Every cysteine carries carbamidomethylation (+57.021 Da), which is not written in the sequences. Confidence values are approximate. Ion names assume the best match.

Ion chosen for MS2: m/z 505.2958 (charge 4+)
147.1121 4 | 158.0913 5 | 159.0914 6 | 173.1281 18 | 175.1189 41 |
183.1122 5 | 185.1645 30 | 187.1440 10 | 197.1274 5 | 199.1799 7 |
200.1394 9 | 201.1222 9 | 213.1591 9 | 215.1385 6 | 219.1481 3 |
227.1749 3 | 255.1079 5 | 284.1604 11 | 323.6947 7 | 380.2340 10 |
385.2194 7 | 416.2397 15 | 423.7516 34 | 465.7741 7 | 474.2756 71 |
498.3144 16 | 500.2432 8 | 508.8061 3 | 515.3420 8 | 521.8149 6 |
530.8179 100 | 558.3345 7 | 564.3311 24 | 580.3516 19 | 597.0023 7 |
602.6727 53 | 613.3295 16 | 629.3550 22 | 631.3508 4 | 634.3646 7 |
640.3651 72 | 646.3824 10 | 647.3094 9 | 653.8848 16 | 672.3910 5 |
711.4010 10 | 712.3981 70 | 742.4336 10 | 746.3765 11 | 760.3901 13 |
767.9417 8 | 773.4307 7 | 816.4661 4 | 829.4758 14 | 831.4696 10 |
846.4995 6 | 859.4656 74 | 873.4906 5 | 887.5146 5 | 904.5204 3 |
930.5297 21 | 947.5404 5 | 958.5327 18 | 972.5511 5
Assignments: 158.0913 y1-17, 173.1281 int(SL-28), 175.1189 y1, 183.1122 int(SL-18), 185.1645 a2, 187.1440 int(LT-28), 197.1274 int(LT-18), 201.1222 int(SL), 213.1591 b2, 215.1385 int(LT), 323.6947 y5^2, 380.2340 y6^2, 385.2194 int(LDR), 423.7516 y7^2, 474.2756 y8^2, 498.3144 y4-17, 500.2432 int(DRLD), 515.3420 y4, 521.8149 y9-18^2, 530.8179 y9^2, 564.3311 y14^3, 580.3516 y10^2, 602.6727 y15^3, 629.3550 y5-17, 640.3651 y16^3, 646.3824 y5, 653.8848 y11^2, 711.4010 y12^2, 712.3981 b6, 742.4336 y6-17, 767.9417 y13^2, 829.4758 y7-17, 831.4696 a7, 846.4995 y7, 859.4656 b7, 947.5404 y8, 958.5327 b8
Candidate sequences:
1. VLDRLDFVLTSLMALRR | confident
Mods: none
Elemental formula: C90H156N26O24S
Calculated monoisotopic mass: 2017.1507 Da
Error: +1.7 ppm
Intensity explained: 81%
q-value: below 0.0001
Organism: Mus musculus
Order not fixed by the main ion series: A14-R16

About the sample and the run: The origin of the sample is Mus musculus. Sample details: genotype: wild type. Proteins were subjected to digestion with trypsin. Fragment spectra were generated by HCD and measured on Q Exactive Plus.